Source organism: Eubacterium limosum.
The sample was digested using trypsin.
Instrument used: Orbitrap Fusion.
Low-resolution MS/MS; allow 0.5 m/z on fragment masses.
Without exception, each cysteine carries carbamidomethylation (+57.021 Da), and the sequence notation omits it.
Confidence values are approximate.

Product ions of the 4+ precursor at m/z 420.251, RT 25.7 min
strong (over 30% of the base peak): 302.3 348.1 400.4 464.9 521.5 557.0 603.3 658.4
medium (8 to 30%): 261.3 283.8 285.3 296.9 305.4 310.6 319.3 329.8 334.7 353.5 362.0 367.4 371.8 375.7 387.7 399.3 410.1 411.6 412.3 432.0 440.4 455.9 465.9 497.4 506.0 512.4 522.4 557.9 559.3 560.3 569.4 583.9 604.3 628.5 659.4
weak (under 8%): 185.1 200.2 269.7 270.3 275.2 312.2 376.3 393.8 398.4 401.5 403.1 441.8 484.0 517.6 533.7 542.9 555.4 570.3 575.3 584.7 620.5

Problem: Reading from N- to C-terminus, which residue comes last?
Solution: Arginine [R].

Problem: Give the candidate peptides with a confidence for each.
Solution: KKVPLALEMVGLSHR
ID confidence: secure, 99%

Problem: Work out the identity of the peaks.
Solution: 312.2 = y2 +HR, 399.3 = y3 +S, 512.4 = y4 +L, 569.4 = y5 +G, 400.4 = y7 2+ +MV, 464.9 = y8 2+ +E, 521.5 = y9 2+ +L, 348.1 = y9 3+, 557.0 = y10 2+ +A, 283.8 = b5 2+, 319.3 = b6 2+ +A, 440.4 = b8 2+ +LE, 506.0 = b9 2+ +M, 555.4 = b10 2+ +V, 583.9 = b11 2+ +G, 620.5 = b6-NH3, 570.3 = y5 13C

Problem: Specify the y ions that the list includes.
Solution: y2, y3, y4, y5, y7, y8, y9 and y10.

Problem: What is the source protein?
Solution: Cell division ATP-binding protein FtsE (ftsE, A0AAC9QW66), residues 117 to 131.